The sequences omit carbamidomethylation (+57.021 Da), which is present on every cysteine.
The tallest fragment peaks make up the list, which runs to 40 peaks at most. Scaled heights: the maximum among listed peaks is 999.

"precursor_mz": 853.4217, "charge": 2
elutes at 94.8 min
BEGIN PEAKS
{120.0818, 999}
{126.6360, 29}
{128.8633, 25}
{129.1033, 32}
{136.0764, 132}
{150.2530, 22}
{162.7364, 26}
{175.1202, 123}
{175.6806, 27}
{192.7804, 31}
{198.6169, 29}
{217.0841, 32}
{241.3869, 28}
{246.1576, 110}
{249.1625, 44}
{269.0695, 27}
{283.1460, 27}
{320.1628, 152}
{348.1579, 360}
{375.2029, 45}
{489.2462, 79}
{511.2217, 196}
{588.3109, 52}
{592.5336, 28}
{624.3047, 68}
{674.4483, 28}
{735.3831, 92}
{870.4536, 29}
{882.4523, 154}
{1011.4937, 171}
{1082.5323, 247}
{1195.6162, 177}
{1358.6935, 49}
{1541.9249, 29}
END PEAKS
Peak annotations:
mz,ion
120.0818,imm. F
348.1579,b3
1082.5323,y9
511.2217,b4
1195.6162,y10
1011.4937,y8
882.4523,y7
320.1628,a3
136.0764,imm. Y
175.1202,y1
246.1576,y2
735.3831,y6
489.2462,y4
624.3047,b5
588.3109,y5
1358.6935,y11
375.2029,y3
Call: (+27.99)-TAFYLAEFFVNEAR (confidence 0.90)
PTMs: formylation on the N-terminus
Elemental formula: C81H112N18O23
Precursor mass error: +8.2 ppm
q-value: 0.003
Source protein: Gamma-glutamyl hydrolase (GGH, Q92820)
Protein positions: 267-280
Neutral mass: 1704.829 Da

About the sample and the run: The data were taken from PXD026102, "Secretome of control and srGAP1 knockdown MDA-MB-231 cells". Derived from Homo sapiens. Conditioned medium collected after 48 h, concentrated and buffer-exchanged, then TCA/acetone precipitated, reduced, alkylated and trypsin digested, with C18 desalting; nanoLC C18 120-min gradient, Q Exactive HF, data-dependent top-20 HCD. Recorded for this sample: strain: MDA-MB-231; material: conditioned medium (secretome); health: breast cancer; time: 48 h conditioning. Enzymatic digestion was performed using trypsin. MS/MS acquired on Q Exactive HF.